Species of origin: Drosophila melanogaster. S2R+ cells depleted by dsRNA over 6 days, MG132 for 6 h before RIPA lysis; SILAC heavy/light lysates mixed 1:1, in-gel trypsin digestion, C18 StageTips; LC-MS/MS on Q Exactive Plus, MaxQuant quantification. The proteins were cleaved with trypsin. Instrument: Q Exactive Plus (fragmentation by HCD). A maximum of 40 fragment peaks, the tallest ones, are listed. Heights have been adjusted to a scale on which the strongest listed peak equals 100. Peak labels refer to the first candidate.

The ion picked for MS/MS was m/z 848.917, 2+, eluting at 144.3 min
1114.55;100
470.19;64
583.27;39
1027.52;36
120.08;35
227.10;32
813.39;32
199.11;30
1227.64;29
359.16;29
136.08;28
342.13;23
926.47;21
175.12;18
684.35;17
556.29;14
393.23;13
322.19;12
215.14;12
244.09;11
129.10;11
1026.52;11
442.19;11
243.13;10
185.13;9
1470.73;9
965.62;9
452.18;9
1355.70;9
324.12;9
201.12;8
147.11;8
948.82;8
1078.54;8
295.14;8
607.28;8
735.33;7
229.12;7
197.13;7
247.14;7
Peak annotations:
175.12	y1
322.19	y2
393.23	y3
556.29	y4
684.35	y5
813.39	y6
926.47	y7
1027.52	y8
1114.55	y9
1227.64	y10
1355.70	y11
1470.73	y12
227.10	b2
342.13	b3
470.19	b4
583.27	b5
324.12	b3-H2O
452.18	b4-H2O
199.11	a2
442.19	a4
197.13	internal-TL-H2O
201.12	internal-LS
215.14	internal-TL
243.13	internal-LE
244.09	internal-DQ
120.08	immonium F
136.08	immonium Y
Top candidate: [Delta:H(2)C(2)]-EADQLSTLEQYAFR, 90%
Mods: an acetaldehyde adduct on the N-terminus | Share of listed intensity explained: 83% | Backbone bonds with an ion: 12 of 13 | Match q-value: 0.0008 | Observed mass: 1695.819 Da | Residues the ladder does not order: E1-A2